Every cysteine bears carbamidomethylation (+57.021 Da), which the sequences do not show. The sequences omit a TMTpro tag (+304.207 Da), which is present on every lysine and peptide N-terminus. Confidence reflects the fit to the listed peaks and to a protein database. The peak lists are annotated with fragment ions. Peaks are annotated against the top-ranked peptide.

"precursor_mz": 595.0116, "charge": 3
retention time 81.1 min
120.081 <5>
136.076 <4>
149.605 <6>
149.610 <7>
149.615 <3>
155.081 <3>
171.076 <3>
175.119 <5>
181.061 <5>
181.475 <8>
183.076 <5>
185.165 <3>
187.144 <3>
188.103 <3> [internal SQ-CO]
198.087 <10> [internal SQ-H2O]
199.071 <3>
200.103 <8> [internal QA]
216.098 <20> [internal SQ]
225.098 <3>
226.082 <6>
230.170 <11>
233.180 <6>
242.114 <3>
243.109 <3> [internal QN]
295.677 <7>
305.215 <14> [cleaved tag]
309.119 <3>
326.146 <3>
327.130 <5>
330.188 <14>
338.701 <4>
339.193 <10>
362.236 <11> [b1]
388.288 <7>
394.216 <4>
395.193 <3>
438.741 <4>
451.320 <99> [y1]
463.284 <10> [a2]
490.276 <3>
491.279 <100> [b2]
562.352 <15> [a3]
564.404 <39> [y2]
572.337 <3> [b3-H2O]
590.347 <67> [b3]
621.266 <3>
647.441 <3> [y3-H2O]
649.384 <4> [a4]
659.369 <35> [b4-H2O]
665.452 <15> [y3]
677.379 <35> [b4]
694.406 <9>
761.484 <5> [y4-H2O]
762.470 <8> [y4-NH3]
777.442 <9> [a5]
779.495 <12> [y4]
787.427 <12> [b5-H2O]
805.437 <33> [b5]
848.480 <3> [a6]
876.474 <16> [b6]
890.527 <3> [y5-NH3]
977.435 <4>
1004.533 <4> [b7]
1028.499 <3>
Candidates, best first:
* GEVSQAQNTLK, probability 99%
Formula: C64[13C]14H133N17[15N]4O25
Theoretical neutral mass: 1782.0133 Da
Intensity explained: 77%
Backbone bonds with an ion: 10 of 10
Protein: Early endosome antigen 1 (Eea1, Q8BL66)
Position in protein: 938-948
Precursor neutral mass: 1782.013 Da

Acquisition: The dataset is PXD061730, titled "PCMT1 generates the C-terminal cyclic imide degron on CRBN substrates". Species in the dataset: Homo sapiens and Mus musculus. Recorded for this sample: run type: fraction series; material: hippocampus; tmt channels: wild type and Crbn knockout mice (4 each); fraction: 4. Cleavage enzyme: trypsin. The measurements used Orbitrap Eclipse as the mass spectrometer and HCD for fragmentation.